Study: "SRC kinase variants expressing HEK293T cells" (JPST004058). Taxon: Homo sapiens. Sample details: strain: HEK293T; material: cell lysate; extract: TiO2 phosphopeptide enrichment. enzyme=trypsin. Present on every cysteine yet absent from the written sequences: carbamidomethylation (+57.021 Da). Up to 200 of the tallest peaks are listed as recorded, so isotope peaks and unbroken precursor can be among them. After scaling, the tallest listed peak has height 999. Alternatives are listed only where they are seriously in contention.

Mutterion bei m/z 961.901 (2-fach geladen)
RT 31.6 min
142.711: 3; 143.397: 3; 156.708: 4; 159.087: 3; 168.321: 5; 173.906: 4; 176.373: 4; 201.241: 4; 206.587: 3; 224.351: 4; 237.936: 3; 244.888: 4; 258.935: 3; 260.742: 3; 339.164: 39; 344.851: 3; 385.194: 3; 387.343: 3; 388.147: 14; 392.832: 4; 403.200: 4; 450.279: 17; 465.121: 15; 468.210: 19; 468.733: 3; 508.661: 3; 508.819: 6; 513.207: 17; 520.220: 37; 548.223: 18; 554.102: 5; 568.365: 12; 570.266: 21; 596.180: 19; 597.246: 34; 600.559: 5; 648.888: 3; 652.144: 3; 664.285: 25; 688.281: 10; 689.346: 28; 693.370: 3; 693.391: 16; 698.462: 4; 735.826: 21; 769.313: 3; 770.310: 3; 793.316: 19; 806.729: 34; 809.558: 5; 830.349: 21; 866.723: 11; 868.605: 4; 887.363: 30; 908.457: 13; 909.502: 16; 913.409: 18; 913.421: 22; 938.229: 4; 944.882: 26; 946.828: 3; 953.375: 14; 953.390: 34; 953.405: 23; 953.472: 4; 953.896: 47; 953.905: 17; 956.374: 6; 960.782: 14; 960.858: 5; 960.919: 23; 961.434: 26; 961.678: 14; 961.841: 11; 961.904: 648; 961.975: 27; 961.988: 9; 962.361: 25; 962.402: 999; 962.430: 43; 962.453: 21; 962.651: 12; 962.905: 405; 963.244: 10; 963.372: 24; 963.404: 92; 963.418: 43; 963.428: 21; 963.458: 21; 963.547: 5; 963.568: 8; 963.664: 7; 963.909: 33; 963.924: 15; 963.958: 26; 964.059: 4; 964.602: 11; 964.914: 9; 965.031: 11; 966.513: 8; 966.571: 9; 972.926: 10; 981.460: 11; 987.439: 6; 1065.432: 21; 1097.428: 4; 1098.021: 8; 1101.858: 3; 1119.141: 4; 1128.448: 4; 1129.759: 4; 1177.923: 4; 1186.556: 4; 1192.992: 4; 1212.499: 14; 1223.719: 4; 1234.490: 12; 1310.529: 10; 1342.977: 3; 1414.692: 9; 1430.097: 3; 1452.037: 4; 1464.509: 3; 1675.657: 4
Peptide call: [-17.0265]-QVQEENFEY[+79.9663]QDFKR, 0.99
Modifications: cyclisation to pyroglutamate on the N-terminus and phosphorylation on Y9
Molecular formula: C82H116N21O31P
Theoretical neutral mass: 1921.7884 Da
Explained intensity: 6%
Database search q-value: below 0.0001
From protein: Kinesin-like protein KIF14 (KIF14, Q15058)
Protein positions: 1482-1495
Taxon: Homo sapiens
Peak identities: 339.164 b3, 450.279 y3, 468.210 b4, 597.246 b5, 953.390 prec-NH3++, 953.896 prec-NH3++ isotope, 1065.432 y7, 1212.499 y8